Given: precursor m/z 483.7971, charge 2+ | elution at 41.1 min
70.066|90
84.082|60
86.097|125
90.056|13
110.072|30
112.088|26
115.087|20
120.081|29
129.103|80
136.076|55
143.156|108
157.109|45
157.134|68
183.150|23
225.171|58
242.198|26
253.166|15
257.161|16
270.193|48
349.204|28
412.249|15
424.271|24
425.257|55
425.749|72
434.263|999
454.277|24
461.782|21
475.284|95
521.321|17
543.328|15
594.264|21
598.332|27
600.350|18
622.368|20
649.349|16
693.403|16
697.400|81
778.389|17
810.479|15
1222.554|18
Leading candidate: RLPGPTARV, probability 99%
Modifications: none | Precursor mass error: +2.7 ppm | Intensity explained: 29% | Protein match: Neuron navigator 2 (NAV2, Q8IVL1) | Measured neutral mass: 965.580 Da
Explained peaks: 543.33 -> y5, 600.35 -> y6, 697.40 -> y7, 349.20 -> y7++, 810.48 -> y8, 270.19 -> b2, 424.27 -> b4, 521.32 -> b5, 622.37 -> b6, 693.40 -> b7, 425.26 -> b8++, 257.16 -> y2-NH3, 253.17 -> b2-NH3, 242.20 -> a2, 475.28 -> precursor-NH3++, 70.07 -> P immonium, 86.10 -> L/I immonium, 112.09 -> R-NH3 immonium

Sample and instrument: This sample is of Homo sapiens origin. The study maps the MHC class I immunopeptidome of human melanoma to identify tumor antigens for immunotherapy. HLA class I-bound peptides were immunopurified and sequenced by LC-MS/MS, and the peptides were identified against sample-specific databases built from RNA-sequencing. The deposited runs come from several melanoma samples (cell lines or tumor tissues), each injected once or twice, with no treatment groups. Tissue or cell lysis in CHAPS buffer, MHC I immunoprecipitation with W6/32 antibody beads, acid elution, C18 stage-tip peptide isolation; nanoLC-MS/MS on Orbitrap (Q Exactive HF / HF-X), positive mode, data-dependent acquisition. Recorded for this sample: extract: MHC class I immunoprecipitated peptides. Was there a digestion step? No, the peptides were measured without protease treatment.